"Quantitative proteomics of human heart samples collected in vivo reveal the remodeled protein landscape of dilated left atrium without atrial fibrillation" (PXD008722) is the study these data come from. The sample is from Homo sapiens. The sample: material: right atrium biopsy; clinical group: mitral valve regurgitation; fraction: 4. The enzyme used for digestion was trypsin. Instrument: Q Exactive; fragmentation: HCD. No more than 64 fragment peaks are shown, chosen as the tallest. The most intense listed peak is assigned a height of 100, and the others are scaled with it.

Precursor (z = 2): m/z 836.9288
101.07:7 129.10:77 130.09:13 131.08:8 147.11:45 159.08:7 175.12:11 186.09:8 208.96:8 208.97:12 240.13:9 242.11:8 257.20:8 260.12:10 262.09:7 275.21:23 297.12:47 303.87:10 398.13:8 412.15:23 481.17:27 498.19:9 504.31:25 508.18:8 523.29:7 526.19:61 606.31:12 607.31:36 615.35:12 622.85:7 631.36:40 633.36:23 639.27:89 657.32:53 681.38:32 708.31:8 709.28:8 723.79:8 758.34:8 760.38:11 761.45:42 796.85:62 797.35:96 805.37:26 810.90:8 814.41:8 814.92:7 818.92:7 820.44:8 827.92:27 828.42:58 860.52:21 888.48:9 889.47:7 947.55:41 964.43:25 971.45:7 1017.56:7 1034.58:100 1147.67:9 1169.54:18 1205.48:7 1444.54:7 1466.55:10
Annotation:
101.07  imm Q
129.10  y1-H2O
130.09  y1-NH3
147.11  y1
186.09  internal-GQ
257.20  y2-H2O
275.21  y2
297.12  b3
412.15  b4
498.19  a5
504.31  y4
508.18  b5-H2O
526.19  b5
615.35  y5-H2O
622.85  y11-NH3++
631.36  y11++
633.36  y5
639.27  b6
709.28  b7-NH3
761.45  y6
827.92  prec-H2O++
828.42  prec-NH3++
860.52  y7
947.55  y8
1017.56  y9-NH3
1034.58  y9
1147.67  y10
1169.54  b11
Likeliest peptide: [Gln->pyro-Glu]-QGQDNLSSVKETQKK [99%]
PTMs: cyclisation to pyroglutamate on the N-terminus
Formula: C69H117N21O27
Calculated monoisotopic mass: 1671.8428 Da
Error: +0.2 ppm
Protein's organism: Homo sapiens
Measured neutral mass: 1671.843 Da